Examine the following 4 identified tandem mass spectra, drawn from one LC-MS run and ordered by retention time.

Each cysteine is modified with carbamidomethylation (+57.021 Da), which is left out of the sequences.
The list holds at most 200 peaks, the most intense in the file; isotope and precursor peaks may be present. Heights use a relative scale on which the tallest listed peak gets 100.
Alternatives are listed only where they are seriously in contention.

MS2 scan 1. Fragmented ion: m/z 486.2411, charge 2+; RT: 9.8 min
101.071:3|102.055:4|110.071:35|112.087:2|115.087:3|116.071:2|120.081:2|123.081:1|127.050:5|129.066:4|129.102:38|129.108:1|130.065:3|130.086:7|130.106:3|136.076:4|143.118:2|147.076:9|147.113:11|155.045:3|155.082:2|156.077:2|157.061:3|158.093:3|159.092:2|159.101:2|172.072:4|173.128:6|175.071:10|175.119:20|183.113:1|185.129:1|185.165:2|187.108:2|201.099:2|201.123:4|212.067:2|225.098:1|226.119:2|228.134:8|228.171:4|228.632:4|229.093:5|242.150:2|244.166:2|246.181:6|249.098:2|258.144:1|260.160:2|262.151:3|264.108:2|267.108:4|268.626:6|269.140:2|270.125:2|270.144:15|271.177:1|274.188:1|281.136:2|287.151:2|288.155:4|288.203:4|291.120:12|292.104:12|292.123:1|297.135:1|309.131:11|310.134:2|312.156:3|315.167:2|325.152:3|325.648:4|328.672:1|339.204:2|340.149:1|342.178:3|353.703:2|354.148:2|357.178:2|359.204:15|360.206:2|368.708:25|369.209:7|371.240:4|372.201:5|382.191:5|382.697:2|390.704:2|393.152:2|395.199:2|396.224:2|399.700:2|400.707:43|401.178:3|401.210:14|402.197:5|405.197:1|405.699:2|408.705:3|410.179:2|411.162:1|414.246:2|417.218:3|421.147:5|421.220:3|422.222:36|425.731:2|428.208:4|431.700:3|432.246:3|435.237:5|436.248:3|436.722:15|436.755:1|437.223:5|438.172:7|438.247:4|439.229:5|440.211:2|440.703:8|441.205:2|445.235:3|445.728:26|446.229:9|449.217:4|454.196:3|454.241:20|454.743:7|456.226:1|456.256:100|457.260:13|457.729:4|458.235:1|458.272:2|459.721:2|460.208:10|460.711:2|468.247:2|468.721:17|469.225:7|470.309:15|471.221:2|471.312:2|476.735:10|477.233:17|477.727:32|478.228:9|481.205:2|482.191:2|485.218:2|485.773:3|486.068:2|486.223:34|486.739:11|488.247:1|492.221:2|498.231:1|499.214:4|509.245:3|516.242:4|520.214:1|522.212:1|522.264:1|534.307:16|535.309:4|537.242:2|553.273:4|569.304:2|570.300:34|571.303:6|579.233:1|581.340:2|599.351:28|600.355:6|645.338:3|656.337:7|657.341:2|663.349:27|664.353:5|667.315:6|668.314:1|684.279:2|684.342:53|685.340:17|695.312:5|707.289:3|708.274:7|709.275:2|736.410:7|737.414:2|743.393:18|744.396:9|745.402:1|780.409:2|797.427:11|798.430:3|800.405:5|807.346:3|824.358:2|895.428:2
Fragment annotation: 175.119 (y1 +R); 288.203 (y2 +I); 435.237 (y3 +M(+15.99)); 534.307 (y4 +V); 663.349 (y5 +E); 800.405 (y6 +H); 400.707 (y6(2+)); 457.729 (y7(2+) +N); 172.072 (b2 +GN); 309.131 (b3 +H); 438.172 (b4 +E); 537.242 (b5 +V); 684.279 (b6 +M(+15.99)); 158.093 (y1-NH3); 271.177 (y2-NH3); 371.240 (y3-CH4SO); 470.309 (y4-CH4SO); 599.351 (y5-CH4SO); 645.338 (y5-H2O); 736.410 (y6-CH4SO); 368.708 (y6-CH4SO(2+)); 425.731 (y7-CH4SO(2+)); 449.217 (y7-NH3(2+)); 155.045 (b2-NH3); 291.120 (b3-H2O); 292.104 (b3-NH3); 421.147 (b4-NH3); 520.214 (b5-NH3); 281.136 (a3); 410.179 (a4); 509.245 (a5); 454.241 (precursor-CH4SO(2+)); 477.233 (precursor-H2O(2+)); 477.727 (precursor-NH3(2+)); 102.055 (Imm-E); 110.071 (Imm-H); 112.087 (Imm-R-NH3); 292.123 (b3-H2O 13C); 310.134 (b3 13C); 369.209 (y6-CH4SO(2+) 13C); 401.210 (y6(2+) 13C); 454.743 (precursor-CH4SO(2+) 13C); 458.235 (y7(2+) 13C); 471.312 (y4-CH4SO 13C); 478.228 (precursor-NH3(2+) 13C); 535.309 (y4 13C); 600.355 (y5-CH4SO 13C); 664.353 (y5 13C); 737.414 (y6-CH4SO 13C)
Peptide call: GNHEVM(+15.99)IR (prob. 99%)

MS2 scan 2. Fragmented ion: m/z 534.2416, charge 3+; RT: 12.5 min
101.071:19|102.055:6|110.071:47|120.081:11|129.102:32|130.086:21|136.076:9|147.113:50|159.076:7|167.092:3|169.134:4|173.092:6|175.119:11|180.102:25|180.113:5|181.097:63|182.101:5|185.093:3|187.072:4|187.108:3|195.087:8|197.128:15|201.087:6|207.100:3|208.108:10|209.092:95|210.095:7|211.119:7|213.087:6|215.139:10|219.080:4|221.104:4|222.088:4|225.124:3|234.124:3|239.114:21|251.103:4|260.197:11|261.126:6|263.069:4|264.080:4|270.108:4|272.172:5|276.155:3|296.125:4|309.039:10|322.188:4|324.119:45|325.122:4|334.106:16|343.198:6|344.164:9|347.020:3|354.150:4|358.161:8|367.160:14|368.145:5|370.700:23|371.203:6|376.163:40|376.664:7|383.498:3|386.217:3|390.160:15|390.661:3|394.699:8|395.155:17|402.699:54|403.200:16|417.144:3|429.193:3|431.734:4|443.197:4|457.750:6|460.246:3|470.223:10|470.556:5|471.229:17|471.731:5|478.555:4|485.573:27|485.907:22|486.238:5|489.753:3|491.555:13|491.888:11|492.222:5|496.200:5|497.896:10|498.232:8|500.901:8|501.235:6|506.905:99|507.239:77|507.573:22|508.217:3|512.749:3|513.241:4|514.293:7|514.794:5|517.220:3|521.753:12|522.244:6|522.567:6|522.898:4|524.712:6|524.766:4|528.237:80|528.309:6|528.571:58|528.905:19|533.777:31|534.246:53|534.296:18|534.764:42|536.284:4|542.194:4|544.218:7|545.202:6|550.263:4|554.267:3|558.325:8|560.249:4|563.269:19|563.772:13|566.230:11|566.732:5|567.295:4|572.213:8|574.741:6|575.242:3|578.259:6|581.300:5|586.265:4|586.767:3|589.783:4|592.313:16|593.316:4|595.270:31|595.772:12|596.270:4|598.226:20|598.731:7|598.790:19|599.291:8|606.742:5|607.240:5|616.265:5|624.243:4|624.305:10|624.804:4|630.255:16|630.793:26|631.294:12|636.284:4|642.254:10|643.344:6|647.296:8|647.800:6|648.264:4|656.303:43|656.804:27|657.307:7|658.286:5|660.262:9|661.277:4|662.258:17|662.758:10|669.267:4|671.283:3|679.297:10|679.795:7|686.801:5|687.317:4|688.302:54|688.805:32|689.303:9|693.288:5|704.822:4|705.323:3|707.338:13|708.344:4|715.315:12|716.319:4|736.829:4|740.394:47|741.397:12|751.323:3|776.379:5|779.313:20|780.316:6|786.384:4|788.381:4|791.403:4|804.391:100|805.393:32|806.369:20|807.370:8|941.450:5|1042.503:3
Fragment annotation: 147.113 (y1 +K); 260.197 (y2 +I); 592.313 (y5 +GM(+15.99)Q); 707.338 (y6 +D); 804.391 (y7 +P); 402.699 (y7(2+)); 941.450 (y8 +H); 471.229 (y8(2+)); 1042.503 (y9 +T); 521.753 (y9(2+)); 595.270 (y10(2+) +M(+15.99)); 630.793 (y11(2+) +A); 688.302 (y12(2+) +D); 736.829 (y13(2+) +P); 491.555 (y13(3+)); 660.262 (b6); 129.102 (y1-H2O); 130.086 (y1-NH3); 643.344 (y6-CH4SO); 740.394 (y7-CH4SO); 786.384 (y7-H2O); 370.700 (y7-CH4SO(2+)); 489.753 (y9-CH4SO(2+)); 512.749 (y9-H2O(2+)); 513.241 (y9-NH3(2+)); 563.269 (y10-CH4SO(2+)); 586.265 (y10-H2O(2+)); 598.790 (y11-CH4SO(2+)); 656.303 (y12-CH4SO(2+)); 679.297 (y12-H2O(2+)); 208.108 (b2-H2O); 209.092 (b2-NH3); 324.119 (b3-NH3); 395.155 (b4-NH3); 542.194 (b5-NH3); 596.270 (b6-CH4SO); 642.254 (b6-H2O); 779.313 (b7-H2O); 390.160 (b7-H2O(2+)); 496.200 (b9-H2O(2+)); 524.712 (b10-H2O(2+)); 598.226 (b11-H2O(2+)); 662.258 (b12-H2O(2+)); 101.071 (a1); 528.237 (precursor-H2O(3+)); 159.076 (DA-CO internal); 185.093 (PD-CO internal); 187.072 (DA internal); 211.119 (TH-CO internal); 213.087 (PD internal); 219.080 (AM(+15.99) internal); 221.104 (TH-H2O internal); 239.114 (TH internal); 270.108 (PDG internal); 334.106 (DAM(+15.99) internal); 417.144 (PDGM(+15.99) internal); 545.202 (PDGM(+15.99)Q internal); 658.286 (PDGM(+15.99)QI internal); 669.267 (PDAM(+15.99)TH internal); 110.071 (Imm-H); 210.095 (b2-NH3 13C); 325.122 (b3-NH3 13C); 371.203 (y7-CH4SO(2+) 13C); 390.661 (b7-H2O(2+) 13C); 403.200 (y7(2+) 13C); 471.731 (y8(2+) 13C); 491.888 (y13(3+) 13C); 492.222 (y13(3+) 13C2); 528.571 (precursor-H2O(3+) 13C); 528.905 (precursor-H2O(3+) 13C2); 563.772 (y10-CH4SO(2+) 13C); 586.767 (y10-H2O(2+) 13C); 593.316 (y5 13C); 595.772 (y10(2+) 13C); 598.731 (b11-H2O(2+) 13C); 599.291 (y11-CH4SO(2+) 13C); 631.294 (y11(2+) 13C); 656.804 (y12-CH4SO(2+) 13C); 657.307 (y12-CH4SO(2+) 13C2); 662.758 (b12-H2O(2+) 13C); 679.795 (y12-H2O(2+) 13C); 688.805 (y12(2+) 13C); 689.303 (y12(2+) 13C2); 708.344 (y6 13C); 741.397 (y7-CH4SO 13C); 780.316 (b7-H2O 13C); 805.393 (y7 13C)
Peptide call: QPDAM(+15.99)THPDGM(+15.99)QIK (prob. 99%)

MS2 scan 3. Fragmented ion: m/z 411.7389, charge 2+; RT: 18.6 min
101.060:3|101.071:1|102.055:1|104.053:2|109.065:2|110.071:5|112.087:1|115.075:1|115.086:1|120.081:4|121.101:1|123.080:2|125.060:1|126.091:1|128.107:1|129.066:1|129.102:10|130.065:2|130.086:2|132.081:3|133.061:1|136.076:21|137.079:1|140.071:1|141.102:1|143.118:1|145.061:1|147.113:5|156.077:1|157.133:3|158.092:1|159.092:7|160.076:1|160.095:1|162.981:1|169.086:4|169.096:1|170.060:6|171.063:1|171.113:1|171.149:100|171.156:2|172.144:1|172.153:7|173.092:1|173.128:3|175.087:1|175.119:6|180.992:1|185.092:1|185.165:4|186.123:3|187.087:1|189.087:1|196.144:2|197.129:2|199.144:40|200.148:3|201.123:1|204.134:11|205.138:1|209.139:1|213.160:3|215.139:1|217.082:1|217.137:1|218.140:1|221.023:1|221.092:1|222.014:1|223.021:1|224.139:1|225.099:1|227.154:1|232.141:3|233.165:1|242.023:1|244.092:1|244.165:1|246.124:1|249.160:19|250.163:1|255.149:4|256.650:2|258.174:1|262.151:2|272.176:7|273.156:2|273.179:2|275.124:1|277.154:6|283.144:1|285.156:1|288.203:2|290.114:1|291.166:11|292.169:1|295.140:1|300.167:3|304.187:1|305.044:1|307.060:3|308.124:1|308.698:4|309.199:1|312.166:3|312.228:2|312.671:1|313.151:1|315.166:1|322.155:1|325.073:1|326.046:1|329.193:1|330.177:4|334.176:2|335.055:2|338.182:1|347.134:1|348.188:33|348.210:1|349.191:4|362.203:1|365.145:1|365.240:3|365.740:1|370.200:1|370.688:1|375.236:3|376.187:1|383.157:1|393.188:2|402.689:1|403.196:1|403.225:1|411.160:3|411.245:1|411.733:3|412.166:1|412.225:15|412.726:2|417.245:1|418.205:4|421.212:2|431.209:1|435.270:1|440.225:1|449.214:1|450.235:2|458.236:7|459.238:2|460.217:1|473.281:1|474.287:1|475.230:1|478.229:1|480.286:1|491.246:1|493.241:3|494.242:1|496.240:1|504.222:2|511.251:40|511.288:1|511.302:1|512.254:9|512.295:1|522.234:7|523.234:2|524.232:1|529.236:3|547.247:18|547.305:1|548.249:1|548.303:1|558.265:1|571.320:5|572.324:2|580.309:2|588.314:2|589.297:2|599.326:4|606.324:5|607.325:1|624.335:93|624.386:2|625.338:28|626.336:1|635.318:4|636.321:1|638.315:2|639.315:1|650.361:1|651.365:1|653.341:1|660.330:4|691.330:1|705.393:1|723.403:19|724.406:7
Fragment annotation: 147.113 (y1 +K); 204.134 (y2 +G); 291.166 (y3 +S); 348.188 (y4 +G); 511.251 (y5 +Y); 624.335 (y6 +L); 723.403 (y7 +V); 362.203 (y7(2+)); 199.144 (b2 +VV); 312.228 (b3 +L); 129.102 (y1-H2O); 130.086 (y1-NH3); 186.123 (y2-H2O); 273.156 (y3-H2O); 330.177 (y4-H2O); 493.241 (y5-H2O); 606.324 (y6-H2O); 705.393 (y7-H2O); 171.149 (a2); 403.225 (precursor-NH3(2+)); 145.061 (GS internal); 185.165 (VL-CO internal); 213.160 (VL internal); 221.092 (YG internal); 249.160 (LY-CO internal); 277.154 (LY internal); 290.114 (YGS-H2O internal); 308.124 (YGS internal); 334.176 (LYG internal); 365.145 (YGSG internal); 136.076 (Imm-Y); 137.079 (Imm-Y 13C); 172.153 (a2 13C); 200.148 (b2 13C); 205.138 (y2 13C); 250.163 (LY-CO internal 13C); 292.169 (y3 13C); 349.191 (y4 13C); 494.242 (y5-H2O 13C); 512.254 (y5 13C); 607.325 (y6-H2O 13C); 625.338 (y6 13C); 626.336 (y6 13C2); 724.406 (y7 13C)
Peptide call: VVLYGSGK (prob. 99%)

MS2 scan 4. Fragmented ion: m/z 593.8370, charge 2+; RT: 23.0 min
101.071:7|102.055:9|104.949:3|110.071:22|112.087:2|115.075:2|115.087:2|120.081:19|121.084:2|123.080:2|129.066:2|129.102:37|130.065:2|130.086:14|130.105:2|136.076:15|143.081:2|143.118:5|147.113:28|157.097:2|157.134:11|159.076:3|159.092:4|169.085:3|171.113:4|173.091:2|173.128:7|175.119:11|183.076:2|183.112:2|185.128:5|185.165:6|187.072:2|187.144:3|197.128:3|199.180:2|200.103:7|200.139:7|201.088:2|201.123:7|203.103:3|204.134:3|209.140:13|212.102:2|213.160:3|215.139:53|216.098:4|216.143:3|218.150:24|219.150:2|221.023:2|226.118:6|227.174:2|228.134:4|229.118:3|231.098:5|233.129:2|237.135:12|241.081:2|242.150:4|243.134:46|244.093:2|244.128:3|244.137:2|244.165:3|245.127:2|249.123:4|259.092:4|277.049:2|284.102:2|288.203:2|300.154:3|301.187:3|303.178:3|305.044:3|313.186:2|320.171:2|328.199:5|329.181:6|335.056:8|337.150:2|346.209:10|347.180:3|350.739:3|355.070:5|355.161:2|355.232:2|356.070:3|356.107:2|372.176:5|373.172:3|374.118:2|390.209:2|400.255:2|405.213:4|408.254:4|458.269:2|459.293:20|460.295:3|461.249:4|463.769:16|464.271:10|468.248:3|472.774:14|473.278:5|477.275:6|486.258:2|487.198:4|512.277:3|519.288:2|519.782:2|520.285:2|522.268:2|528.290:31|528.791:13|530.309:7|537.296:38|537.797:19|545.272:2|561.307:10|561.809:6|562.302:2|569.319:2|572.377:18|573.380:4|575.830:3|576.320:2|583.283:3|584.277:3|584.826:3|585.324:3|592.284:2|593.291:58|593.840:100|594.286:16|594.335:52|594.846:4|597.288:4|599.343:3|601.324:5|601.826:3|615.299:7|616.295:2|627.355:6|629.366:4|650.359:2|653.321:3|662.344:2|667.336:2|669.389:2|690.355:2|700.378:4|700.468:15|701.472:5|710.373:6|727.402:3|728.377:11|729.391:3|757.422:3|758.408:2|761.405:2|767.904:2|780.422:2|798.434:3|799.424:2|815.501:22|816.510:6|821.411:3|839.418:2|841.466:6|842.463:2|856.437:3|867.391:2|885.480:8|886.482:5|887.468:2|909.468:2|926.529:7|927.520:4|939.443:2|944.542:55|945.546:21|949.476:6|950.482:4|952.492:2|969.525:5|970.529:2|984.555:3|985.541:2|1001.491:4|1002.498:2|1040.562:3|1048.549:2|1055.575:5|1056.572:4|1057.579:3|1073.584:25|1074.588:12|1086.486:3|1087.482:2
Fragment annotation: 147.113 (y1 +K); 218.150 (y2 +A); 346.209 (y3 +Q); 459.293 (y4 +L); 572.377 (y5 +I); 700.468 (y6 +K); 350.739 (y6(2+)); 815.501 (y7 +D); 408.254 (y7(2+)); 944.542 (y8 +E); 472.774 (y8(2+)); 1073.584 (y9 +E); 537.296 (y9(2+)); 243.134 (b2 +IE); 372.176 (b3 +E); 487.198 (b4 +D); 615.299 (b5 +K); 728.377 (b6 +I); 841.466 (b7 +L); 969.525 (b8 +Q); 1040.562 (b9 +A); 129.102 (y1-H2O); 130.086 (y1-NH3); 200.139 (y2-H2O); 201.123 (y2-NH3); 328.199 (y3-H2O); 329.181 (y3-NH3); 926.529 (y8-H2O); 927.520 (y8-NH3); 463.769 (y8-H2O(2+)); 1055.575 (y9-H2O); 528.290 (y9-H2O(2+)); 597.288 (b5-H2O); 710.373 (b6-H2O); 952.492 (b8-NH3); 512.277 (b9-NH3(2+)); 215.139 (a2); 585.324 (precursor-NH3(2+)); 593.840 (precursor(2+)); 199.180 (IL-CO internal); 200.103 (QA internal); 227.174 (IL internal); 231.098 (EE-CO internal); 241.081 (EE-H2O internal); 242.150 (LQ internal); 244.128 (DK internal); 259.092 (EE internal); 313.186 (LQA internal); 355.161 (EDK-H2O internal); 355.232 (ILQ internal); 356.107 (EED-H2O internal); 373.172 (EDK internal); 374.118 (EED internal); 486.258 (EDKI internal); 101.071 (Imm-Q); 102.055 (Imm-E); 130.105 (y1-H2O 13C); 216.143 (a2 13C); 244.137 (b2 13C); 460.295 (y4 13C); 464.271 (y8-H2O(2+) 13C); 473.278 (y8(2+) 13C); 528.791 (y9-H2O(2+) 13C); 537.797 (y9(2+) 13C); 573.380 (y5 13C); 701.472 (y6 13C); 816.510 (y7 13C); 842.463 (b7 13C); 945.546 (y8 13C); 970.529 (b8 13C); 1056.572 (y9-H2O 13C); 1057.579 (y9-H2O 13C2); 1074.588 (y9 13C)
Peptide call: IEEDKILQAK (prob. 99%)

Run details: Digestion enzyme: trypsin. Acquired on Orbitrap Exploris 480 with HCD.